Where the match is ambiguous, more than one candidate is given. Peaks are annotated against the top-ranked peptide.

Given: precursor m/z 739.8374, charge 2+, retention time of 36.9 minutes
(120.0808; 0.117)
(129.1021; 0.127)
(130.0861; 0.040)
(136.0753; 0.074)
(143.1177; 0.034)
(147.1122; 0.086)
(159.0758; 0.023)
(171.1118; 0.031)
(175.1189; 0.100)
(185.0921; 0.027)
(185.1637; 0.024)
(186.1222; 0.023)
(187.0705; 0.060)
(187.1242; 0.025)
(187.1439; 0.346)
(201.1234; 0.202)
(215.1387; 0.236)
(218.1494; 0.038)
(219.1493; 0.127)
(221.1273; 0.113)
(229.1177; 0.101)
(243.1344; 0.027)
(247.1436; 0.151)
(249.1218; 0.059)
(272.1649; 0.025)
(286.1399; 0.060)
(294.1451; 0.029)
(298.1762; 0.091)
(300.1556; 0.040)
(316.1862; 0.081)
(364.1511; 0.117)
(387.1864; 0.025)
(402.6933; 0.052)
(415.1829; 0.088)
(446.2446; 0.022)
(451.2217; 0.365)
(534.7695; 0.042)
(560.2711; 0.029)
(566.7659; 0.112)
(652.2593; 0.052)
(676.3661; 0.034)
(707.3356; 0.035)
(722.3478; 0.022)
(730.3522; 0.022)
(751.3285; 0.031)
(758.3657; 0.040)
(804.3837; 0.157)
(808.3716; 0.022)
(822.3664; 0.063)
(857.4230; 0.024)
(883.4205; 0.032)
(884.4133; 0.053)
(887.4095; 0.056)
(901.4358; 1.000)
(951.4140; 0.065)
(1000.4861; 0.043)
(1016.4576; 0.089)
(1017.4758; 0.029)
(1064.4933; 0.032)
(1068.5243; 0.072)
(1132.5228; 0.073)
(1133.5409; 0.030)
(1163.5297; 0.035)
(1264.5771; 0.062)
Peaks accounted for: 147.11 [y(1) +K] | 294.15 [y(2) +M(+15.99)] | 652.26 [y(5) +DDQ] | 751.33 [y(6) +V] | 822.37 [y(7) +A] | 951.41 [y(8) +E] | 1064.49 [y(9) +I] | 229.12 [b(2) +DL] | 286.14 [b(3) +G] | 415.18 [b(4) +E] | 129.10 [y(1)-H2O] | 130.09 [y(1)-NH3] | 758.37 [y(7)-CH4SO] | 887.41 [y(8)-CH4SO] | 201.12 [a(2)] | 387.19 [a(4)]
Peptide: DLGEIEAVDDQM(+15.99)K (confidence 0.99)
Chemical formula: C60H99N15O26S
Mass error: -0.3 ppm
Bonds covered: 9 of 12
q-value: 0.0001
Precursor neutral mass: 1477.660 Da
Residues whose order the peaks leave open: D1-L2, D9-Q11

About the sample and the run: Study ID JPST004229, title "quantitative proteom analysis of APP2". Species: Arabidopsis thaliana. Cleavage enzyme: trypsin. Instrument used: Orbitrap Exploris 480. Fragmentation used: HCD.